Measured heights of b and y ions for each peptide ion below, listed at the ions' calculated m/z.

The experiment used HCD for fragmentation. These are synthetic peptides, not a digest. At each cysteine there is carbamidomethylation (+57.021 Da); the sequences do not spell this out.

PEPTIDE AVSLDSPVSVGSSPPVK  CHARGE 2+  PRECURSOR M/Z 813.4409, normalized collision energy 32
147.113, 500 (y1)
171.113, 2900 (b2)
246.181, 100 (y2)
258.145, 3501 (b3)
343.234, 1200 (y3)
440.287, 10000 (y4)
486.256, 600 (b5)
527.319, 2300 (y5)
570.817, 300 (y12^2)
573.288, 600 (b6)
614.351, 700 (y6)
670.341, 200 (b7)
671.372, 5200 (y7)
769.409, 200 (b8)
770.441, 1500 (y8)
857.473, 3899 (y9)
956.541, 1000 (y10)
1053.594, 7202 (y11)
1140.626, 3201 (y12)
1255.653, 3401 (y13)
1368.737, 500 (y14)
1455.769, 800 (y15)

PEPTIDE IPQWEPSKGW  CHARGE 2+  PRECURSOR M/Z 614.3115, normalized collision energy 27
205.097, 400 (y1)
211.144, 600 (b2)
262.119, 1000 (y2)
339.203, 500 (b3)
390.214, 300 (y3)
477.246, 200 (y4)
509.243, 400 (y8^2)
512.267, 300 (b9^2)
525.282, 300 (b4)
557.769, 10000 (y9^2)
574.298, 2900 (y5)
654.325, 1000 (b5)
703.341, 700 (y6)
838.409, 300 (b7)
889.420, 1400 (y7)
966.504, 300 (b8)
1017.479, 600 (y8)
1023.526, 100 (b9)
1114.532, 400 (y9)

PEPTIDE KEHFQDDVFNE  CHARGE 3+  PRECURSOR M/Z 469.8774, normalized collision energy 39
148.060, 6699 (y1)
258.145, 800 (b2)
262.103, 900 (y2)
271.640, 800 (b4^2)
335.669, 1000 (b5^2)
393.182, 2300 (b6^2)
395.204, 2800 (b3)
450.696, 10000 (b7^2)
500.230, 700 (b8^2)
542.272, 1700 (b4)
670.331, 800 (b5)
785.358, 1000 (b6)
900.385, 4800 (b7)
999.453, 900 (b8)

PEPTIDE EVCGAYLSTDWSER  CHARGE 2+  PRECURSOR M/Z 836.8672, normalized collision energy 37
175.119, 3601 (y1)
229.118, 900 (b2)
304.162, 600 (y2)
389.149, 500 (b3)
391.194, 1600 (y3)
446.170, 300 (b4)
517.208, 400 (b5)
577.273, 10000 (y4)
680.271, 100 (b6)
692.300, 1200 (y5)
793.348, 1899 (y6)
880.380, 7300 (y7)
993.464, 5298 (y8)
1156.527, 5000 (y9)
1227.564, 1300 (y10)
1284.585, 3000 (y11)
1444.616, 1300 (y12)

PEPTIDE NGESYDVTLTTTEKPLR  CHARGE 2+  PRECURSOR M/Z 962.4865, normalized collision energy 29
172.072, 1500 (b2)
175.119, 1600 (y1)
301.114, 4099 (b3)
385.256, 3799 (y3)
388.146, 1200 (b4)
513.351, 2700 (y4)
666.237, 1300 (b6)
687.385, 900 (y12^2)
743.441, 1400 (y6)
765.305, 1000 (b7)
768.917, 800 (y13^2)
812.433, 1700 (y14^2)
844.489, 3201 (y7)
876.954, 800 (y15^2)
905.465, 1200 (y16^2)
945.536, 7402 (y8)
1058.620, 4500 (y9)
1159.668, 10000 (y10)
1258.737, 3401 (y11)
1373.763, 5298 (y12)
1536.827, 1500 (y13)
1623.859, 2400 (y14)

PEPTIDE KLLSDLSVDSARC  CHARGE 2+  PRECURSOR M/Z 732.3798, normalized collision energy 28
179.048, 1000 (y1)
242.186, 3126 (b2)
335.150, 375 (y2)
355.270, 3877 (b3)
406.187, 625 (y3)
442.302, 1250 (b4)
493.219, 6126 (y4)
557.329, 3251 (b5)
608.246, 3251 (y5)
611.790, 375 (y11^2)
643.359, 1876 (b12^2)
668.332, 250 (y12^2)
670.413, 2251 (b6)
707.314, 3001 (y6)
757.445, 875 (b7)
794.346, 7503 (y7)
856.514, 625 (b8)
907.430, 5501 (y8)
971.541, 1751 (b9)
1022.457, 3376 (y9)
1058.573, 125 (b10)
1109.489, 9127 (y10)
1129.610, 250 (b11)
1222.573, 10000 (y11)
1335.657, 4252 (y12)

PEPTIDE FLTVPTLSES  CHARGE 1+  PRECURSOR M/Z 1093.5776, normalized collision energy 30
235.092, 400 (y2)
261.160, 2300 (b2)
322.124, 500 (y3)
362.207, 3301 (b3)
435.209, 900 (y4)
461.276, 400 (b4)
536.256, 300 (y5)
558.329, 200 (b5)
633.309, 10000 (y6)
659.376, 200 (b6)
732.377, 600 (y7)

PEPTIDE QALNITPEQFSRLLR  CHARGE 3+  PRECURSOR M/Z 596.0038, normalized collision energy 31
175.119, 1461 (y1)
200.103, 1461 (b2)
288.203, 225 (y2)
313.187, 1011 (b3)
401.287, 112 (y3)
427.230, 337 (b4)
460.277, 899 (y7^2)
524.799, 225 (y8^2)
573.325, 8765 (y9^2)
623.849, 10000 (y10^2)
644.420, 787 (y5)
680.391, 4382 (y11^2)
693.362, 112 (b12^2)
737.412, 7305 (y12^2)
738.414, 1124 (b7)
793.954, 7417 (y13^2)
829.473, 1349 (y14^2)
1145.643, 112 (y9)

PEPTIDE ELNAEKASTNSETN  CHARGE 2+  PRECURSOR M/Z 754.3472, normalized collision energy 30
133.061, 3125 (y1)
234.108, 10000 (y2)
243.134, 5000 (b2)
357.177, 3750 (b3)
428.214, 1875 (b4)
688.320, 1875 (b13^2)
756.389, 2500 (b7)
843.421, 2500 (b8)
944.468, 2500 (b9)
1058.511, 2500 (b10)
1145.543, 2500 (b11)
1274.586, 3125 (b12)

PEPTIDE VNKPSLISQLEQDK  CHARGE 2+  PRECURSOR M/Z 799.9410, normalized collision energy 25
147.113, 300 (y1)
214.119, 1000 (b2)
262.140, 300 (y2)
342.214, 1000 (b3)
390.198, 300 (y3)
439.266, 200 (b4)
519.241, 400 (y4)
629.338, 700 (y11^2)
632.325, 300 (y5)
639.382, 400 (b6)
693.385, 3799 (y12^2)
726.888, 200 (b13^2)
750.407, 1100 (y13^2)
752.466, 800 (b7)
760.384, 200 (y6)
839.499, 100 (b8)
847.416, 1600 (y7)
960.500, 900 (y8)
967.557, 100 (b9)
1073.584, 300 (y9)
1080.641, 200 (b10)
1160.616, 500 (y10)
1209.684, 300 (b11)
1257.668, 10000 (y11)
1337.742, 100 (b12)
1385.763, 300 (y12)
1452.769, 300 (b13)

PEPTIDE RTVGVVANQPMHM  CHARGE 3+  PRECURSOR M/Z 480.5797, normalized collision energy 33
150.058, 600 (y1)
258.109, 400 (y4^2)
287.117, 3899 (y2)
306.695, 300 (b6^2)
342.214, 100 (b7^2)
357.224, 100 (b3)
414.246, 3000 (b4)
418.158, 800 (y3)
463.264, 200 (b9^2)
513.314, 10000 (b5)
515.211, 3999 (y4)
612.383, 5000 (b6)
643.269, 200 (y5)
683.420, 1899 (b7)
757.312, 900 (y6)
797.463, 800 (b8)
828.349, 1000 (y7)
925.521, 200 (b9)
927.418, 200 (y8)

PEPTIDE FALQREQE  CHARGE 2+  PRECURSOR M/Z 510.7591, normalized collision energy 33
148.060, 800 (y1)
219.113, 4700 (b2)
276.119, 200 (y2)
332.197, 300 (b3)
401.706, 500 (y6^2)
437.233, 100 (b7^2)
561.263, 2400 (y4)
616.357, 400 (b5)
689.321, 5498 (y5)
745.399, 600 (b6)
802.405, 10000 (y6)
873.458, 5298 (b7)

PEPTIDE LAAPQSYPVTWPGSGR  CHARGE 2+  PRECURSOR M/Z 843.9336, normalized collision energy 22
185.128, 200 (b2)
256.166, 200 (b3)
473.247, 2100 (y5)
481.277, 200 (b5)
568.309, 300 (b6)
659.326, 600 (y6)
716.354, 10000 (y13^2)
731.372, 1700 (b7)
751.873, 2600 (y14^2)
760.374, 600 (y7)
927.493, 300 (b9)
956.495, 4399 (y9)
1028.541, 200 (b10)
1119.558, 600 (y10)
1206.590, 700 (y11)
1214.620, 700 (b11)
1334.649, 100 (y12)
1431.702, 500 (y13)